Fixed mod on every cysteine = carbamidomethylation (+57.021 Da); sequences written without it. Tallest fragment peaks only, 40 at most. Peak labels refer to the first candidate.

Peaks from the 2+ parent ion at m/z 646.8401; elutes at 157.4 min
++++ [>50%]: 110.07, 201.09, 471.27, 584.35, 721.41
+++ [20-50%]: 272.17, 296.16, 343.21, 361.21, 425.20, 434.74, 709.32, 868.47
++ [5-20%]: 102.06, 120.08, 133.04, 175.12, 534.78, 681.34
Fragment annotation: y1 +R = 175.12; y2 +P = 272.17; y3 +A = 343.21; y4 +Q = 471.27; y5 +L = 584.35; y6 +H = 721.41; y6^2 = 361.21; y7 +F = 868.47; y7^2 = 434.74; y9^2 +AE = 534.78; b3 +[-17.0265]-QIA = 296.16; b4 +E = 425.20; b6 +FH = 709.32; a6 = 681.34; AE internal = 201.09; imm E = 102.06; imm H = 110.07; imm F = 120.08
ID: [-17.0265]-QIAEFHLQAPR
Est. probability: 99%
PTMs: cyclisation to pyroglutamate on the N-terminus | Molecular formula: C59H89N17O16 | Monoisotopic mass: 1291.6673 Da | Bonds covered: 9 of 10 | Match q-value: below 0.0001 | Organism: Pseudomonas putida | Measured neutral mass: 1291.666 Da | Stretches of unproven order: Q1-I2

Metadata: organism=Pseudomonas putida KT2440. Experimental condition: strain: PaW85 (KT2440 isogenic); material: whole cells; genotype: wild type; medium: M9 glucose + casamino acids; time: mid-log phase. Digestion: trypsin. Note that the instrument was LTQ Orbitrap XL.